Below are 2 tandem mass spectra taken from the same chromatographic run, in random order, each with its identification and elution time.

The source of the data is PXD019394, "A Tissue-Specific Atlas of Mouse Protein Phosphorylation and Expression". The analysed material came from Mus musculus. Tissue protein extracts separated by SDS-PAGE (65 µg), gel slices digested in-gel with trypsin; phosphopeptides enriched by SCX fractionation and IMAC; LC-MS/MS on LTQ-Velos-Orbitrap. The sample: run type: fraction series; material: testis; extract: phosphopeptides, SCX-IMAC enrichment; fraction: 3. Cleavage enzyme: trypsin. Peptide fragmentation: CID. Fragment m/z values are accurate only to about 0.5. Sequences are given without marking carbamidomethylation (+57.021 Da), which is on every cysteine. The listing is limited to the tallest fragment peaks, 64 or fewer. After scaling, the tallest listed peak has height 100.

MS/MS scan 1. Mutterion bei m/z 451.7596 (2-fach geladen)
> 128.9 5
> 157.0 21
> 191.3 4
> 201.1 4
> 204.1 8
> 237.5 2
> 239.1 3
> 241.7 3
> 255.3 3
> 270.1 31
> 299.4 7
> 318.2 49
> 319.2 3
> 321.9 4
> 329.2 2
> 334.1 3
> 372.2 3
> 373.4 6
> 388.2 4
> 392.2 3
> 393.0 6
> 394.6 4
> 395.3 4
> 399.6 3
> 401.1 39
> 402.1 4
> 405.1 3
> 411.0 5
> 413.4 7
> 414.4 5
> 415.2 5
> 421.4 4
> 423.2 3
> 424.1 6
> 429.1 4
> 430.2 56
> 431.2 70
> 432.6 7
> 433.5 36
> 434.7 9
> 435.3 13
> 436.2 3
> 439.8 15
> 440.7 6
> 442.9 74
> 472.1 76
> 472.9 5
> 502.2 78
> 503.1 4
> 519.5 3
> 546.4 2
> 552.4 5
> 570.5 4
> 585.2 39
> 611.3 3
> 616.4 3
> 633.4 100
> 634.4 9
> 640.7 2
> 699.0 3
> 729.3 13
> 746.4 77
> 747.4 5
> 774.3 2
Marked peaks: 157.0 b1; 204.1 y2; 270.1 b2; 318.2 y3; 401.1 b3; 402.1 b3 isotope; 431.2 y4; 442.9 precursor-H2O++; 472.1 b4; 472.9 b4 isotope; 502.2 y5; 503.1 y5 isotope; 585.2 b5; 633.4 y6; 634.4 y6 isotope; 729.3 y7-NH3; 746.4 y7; 747.4 y7 isotope
Shortlist:
- [Carbamyl]-ILMAINGK (confidence 90%)
RT: 57.1 min

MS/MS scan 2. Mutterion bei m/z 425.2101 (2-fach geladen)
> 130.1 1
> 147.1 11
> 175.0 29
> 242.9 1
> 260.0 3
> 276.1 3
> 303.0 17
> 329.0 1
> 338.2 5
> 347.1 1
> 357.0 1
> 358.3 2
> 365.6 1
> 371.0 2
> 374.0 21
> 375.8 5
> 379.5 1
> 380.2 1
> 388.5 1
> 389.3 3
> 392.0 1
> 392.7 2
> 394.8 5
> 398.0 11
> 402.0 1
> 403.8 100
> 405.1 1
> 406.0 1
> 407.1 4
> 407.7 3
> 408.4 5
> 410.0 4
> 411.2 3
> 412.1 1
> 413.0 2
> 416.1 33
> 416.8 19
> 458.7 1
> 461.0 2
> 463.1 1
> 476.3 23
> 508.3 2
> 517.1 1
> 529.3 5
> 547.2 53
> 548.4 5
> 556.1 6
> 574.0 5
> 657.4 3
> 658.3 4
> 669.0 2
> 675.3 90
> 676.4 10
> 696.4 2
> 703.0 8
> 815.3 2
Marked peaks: 147.1 y1; 175.0 b1; 276.1 y2; 303.0 b2; 338.2 y6++; 374.0 b3; 389.3 y3; 416.1 precursor-H2O++; 461.0 b4; 476.3 y4; 529.3 y5-H2O; 547.2 y5; 548.4 y5 isotope; 556.1 b5-H2O; 657.4 y6-H2O; 658.3 y6-NH3; 675.3 y6; 676.4 y6 isotope
Shortlist:
- [Carbamyl]-MQASIEK (confidence 90%)
RT: 33.7 min